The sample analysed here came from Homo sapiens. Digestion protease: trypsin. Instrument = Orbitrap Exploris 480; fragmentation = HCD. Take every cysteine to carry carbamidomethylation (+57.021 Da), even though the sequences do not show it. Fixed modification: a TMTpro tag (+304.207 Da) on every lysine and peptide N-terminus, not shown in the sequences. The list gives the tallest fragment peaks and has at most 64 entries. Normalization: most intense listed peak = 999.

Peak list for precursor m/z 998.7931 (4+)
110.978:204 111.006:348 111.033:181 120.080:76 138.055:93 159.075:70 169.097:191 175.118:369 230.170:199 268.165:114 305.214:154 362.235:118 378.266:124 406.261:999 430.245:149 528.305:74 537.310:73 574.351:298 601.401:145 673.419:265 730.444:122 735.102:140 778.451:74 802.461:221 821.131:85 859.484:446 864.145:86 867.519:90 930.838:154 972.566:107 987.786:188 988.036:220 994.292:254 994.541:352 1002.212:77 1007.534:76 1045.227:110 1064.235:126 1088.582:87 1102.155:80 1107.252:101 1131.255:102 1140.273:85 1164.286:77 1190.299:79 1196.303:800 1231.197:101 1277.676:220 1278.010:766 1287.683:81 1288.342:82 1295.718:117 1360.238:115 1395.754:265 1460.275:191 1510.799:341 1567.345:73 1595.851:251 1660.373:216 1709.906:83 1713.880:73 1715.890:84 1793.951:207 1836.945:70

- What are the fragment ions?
  175.118: y(1)+ +R; 601.401: y(5)+; 730.444: y(6)+ +E; 430.245: y(7)++ +E; 867.519: y(12)++; 1102.155: y(16)++; 735.102: y(16)+++; 1231.197: y(18)++ +EE; 821.131: y(18)+++; 1295.718: y(19)++ +E; 864.145: y(19)+++; 1360.238: y(20)++ +E; 1395.754: y(21)++ +A; 930.838: y(21)+++; 1460.275: y(22)++ +E; 1510.799: y(23)++ +T; 1007.534: y(23)+++; 1595.851: y(25)++ +GL; 1064.235: y(25)+++; 1660.373: y(26)++ +E; 1107.252: y(26)+++; 1709.906: y(27)++ +V; 1140.273: y(27)+++; 1793.951: y(29)++ +PA; 1196.303: y(29)+++; 406.261: b(1)+ +T; 574.351: b(3)+ +PA; 673.419: b(4)+ +V; 802.461: b(5)+ +E; 859.484: b(6)+ +G; 972.566: b(7)+ +L; 1002.212: b(22)+++; 1567.345: b(23)++ +E; 1045.227: b(23)+++; 1131.255: b(25)+++ +EE; 378.266: a(1)+; 994.292: precursor-H2O++++; 994.541: precursor-NH3++++; 169.097: internal PA; 268.165: internal PAV; 305.214: tag ion

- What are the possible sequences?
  {"TPAVEGLTEAEEEELRAELTKVEEEIVTLR": "confident, 99%"}

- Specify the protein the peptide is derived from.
  Tumor protein D54 (TPD52L2, O43399), residues 35 to 64.